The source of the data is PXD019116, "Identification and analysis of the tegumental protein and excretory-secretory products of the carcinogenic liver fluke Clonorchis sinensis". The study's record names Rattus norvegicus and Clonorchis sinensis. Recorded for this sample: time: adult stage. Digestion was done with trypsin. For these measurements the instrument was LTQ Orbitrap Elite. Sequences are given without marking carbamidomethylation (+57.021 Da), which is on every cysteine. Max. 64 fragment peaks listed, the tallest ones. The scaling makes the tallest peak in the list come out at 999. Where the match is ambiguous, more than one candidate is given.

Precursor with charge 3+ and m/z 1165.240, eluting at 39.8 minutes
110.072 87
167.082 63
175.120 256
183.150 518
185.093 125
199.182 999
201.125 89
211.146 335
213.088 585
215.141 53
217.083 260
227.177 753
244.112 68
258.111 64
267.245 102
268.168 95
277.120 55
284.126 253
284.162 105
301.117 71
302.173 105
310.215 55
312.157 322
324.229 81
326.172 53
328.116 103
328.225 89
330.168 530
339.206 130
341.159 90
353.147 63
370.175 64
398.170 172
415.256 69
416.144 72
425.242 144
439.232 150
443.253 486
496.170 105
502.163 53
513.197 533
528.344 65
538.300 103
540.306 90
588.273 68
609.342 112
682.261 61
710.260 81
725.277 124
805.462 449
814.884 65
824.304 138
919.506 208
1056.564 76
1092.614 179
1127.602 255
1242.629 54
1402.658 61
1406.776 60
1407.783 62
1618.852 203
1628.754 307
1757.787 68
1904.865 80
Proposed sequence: LITDIPIPDANDPDVFEPECDAHNPVAVTYR
Confidence in the match: 0.99
Modifications: only the fixed ones
Chemical formula: C154H233N39O52S
Calculated mass: 3492.6508 Da
Explained intensity: 83%
Bonds covered: 16 of 30
Measured neutral mass: 3492.698 Da
Ions assigned:
m/z 110.072: imm(H)
m/z 175.120: y1
m/z 183.150: IP-CO internal
m/z 185.093: PD-CO internal
m/z 199.182: a2
m/z 201.125: VT internal
m/z 211.146: IP internal
m/z 213.088: PD internal
m/z 215.141: IT internal
m/z 217.083: TD internal
m/z 227.177: b2
m/z 268.168: PVA internal
m/z 277.120: FE internal
m/z 284.126: PDA internal
m/z 301.117: DAN internal
m/z 310.215: b3-H2O
m/z 312.157: PDV internal
m/z 324.229: IPI internal
m/z 326.172: DIP internal
m/z 328.116: DPD internal
m/z 328.225: b3
m/z 330.168: ITD internal
m/z 398.170: PDAN internal
m/z 415.256: a4
m/z 416.144: DAND internal
m/z 425.242: b4-H2O
m/z 439.232: y3
m/z 443.253: b4
m/z 502.163: PECD internal
m/z 513.197: PDAND internal
m/z 538.300: y4
m/z 588.273: PDVFE internal
m/z 609.342: y5
m/z 710.260: PECDAH internal
m/z 805.462: y7
m/z 814.884: y14 2+
m/z 919.506: y8
m/z 1056.564: y9
m/z 1127.602: y10
m/z 1242.629: y11
m/z 1402.658: y12
m/z 1628.754: y14
m/z 1757.787: y15
m/z 1904.865: y16